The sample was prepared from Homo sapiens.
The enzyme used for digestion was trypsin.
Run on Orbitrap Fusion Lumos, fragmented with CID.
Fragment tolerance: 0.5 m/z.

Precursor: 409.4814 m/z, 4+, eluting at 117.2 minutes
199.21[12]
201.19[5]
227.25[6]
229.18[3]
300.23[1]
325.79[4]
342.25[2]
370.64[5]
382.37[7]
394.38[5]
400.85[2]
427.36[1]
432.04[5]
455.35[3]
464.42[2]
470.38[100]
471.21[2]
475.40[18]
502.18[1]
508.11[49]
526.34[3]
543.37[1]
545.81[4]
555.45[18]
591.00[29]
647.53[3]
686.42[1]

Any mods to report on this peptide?
Yes, the following: carbamidomethylation on C6 and a TMT 6/10/11-plex tag on K11.

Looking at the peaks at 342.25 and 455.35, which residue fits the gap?
Spacing 113.10 -> leucine or isoleucine (L/I), residue mass 113.08.

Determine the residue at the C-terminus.
It is lysine (K).

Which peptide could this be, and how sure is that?
LLDIAC(cam)WIHHK(tmt) (confidence 99%)

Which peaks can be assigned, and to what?
- 199.21: a2
- 227.25: b2
- 325.79: y3++
- 342.25: b3
- 382.37: y4++
- 394.38: y7+++
- 455.35: b4
- 470.38: y9+++
- 475.40: y5++
- 508.11: y10+++
- 526.34: b5
- 555.45: y6++
- 591.00: y7++
- 647.53: y8++
- 686.42: b6

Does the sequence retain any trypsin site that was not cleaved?
No missed sites.

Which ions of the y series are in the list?
y3, y4, y5, y6, y7, y8, y9 and y10.